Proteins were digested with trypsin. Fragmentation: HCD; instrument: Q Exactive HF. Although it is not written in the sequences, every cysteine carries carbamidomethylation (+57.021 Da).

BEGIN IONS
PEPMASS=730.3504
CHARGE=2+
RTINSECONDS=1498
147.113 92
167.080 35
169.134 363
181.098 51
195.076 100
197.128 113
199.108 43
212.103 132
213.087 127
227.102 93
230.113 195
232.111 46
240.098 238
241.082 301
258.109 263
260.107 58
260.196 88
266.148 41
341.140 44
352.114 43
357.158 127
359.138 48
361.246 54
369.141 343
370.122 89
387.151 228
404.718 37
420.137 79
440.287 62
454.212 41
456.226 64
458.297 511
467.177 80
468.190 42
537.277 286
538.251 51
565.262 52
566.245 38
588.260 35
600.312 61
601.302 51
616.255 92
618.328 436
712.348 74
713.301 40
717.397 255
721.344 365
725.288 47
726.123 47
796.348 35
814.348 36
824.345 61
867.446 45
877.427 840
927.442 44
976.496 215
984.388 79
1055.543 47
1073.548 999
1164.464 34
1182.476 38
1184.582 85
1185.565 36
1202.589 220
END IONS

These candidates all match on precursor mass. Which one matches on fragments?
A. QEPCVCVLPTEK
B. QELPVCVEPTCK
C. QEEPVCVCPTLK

The answer is C.

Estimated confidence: 99%
Assigned peaks:
  1073.548 y9
  877.427 y7
  458.297 y4
  618.328 y5
  721.344 parent-H2O^2+
  169.134 int PV-CO
  369.141 b3-H2O
  241.082 b2-NH3
  537.277 y9^2+
  258.109 b2
  717.397 y6
  240.098 b2-H2O
  387.151 b3
  1202.589 y10
  976.496 y8
  230.113 a2
  357.158 int PVC
  197.128 int PV
  227.102 int EP
  147.113 y1
  616.255 int PVCVC
  370.122 b3-NH3
  260.196 y2
  1184.582 y10-H2O
  467.177 b4-NH3
  420.137 int CVC
  984.388 b8-H2O
  456.226 int PVCV
  440.287 y4-H2O
  600.312 y5-H2O
  260.107 int VC
  361.246 y3
  565.262 b5-H2O
  601.302 y5-NH3
  181.098 int PT-H2O
  359.138 int CPT
  1055.543 y9-H2O
  725.288 b6-H2O
  232.111 int VC-CO
  199.108 int PT
  566.245 b5-NH3
  1185.565 y10-NH3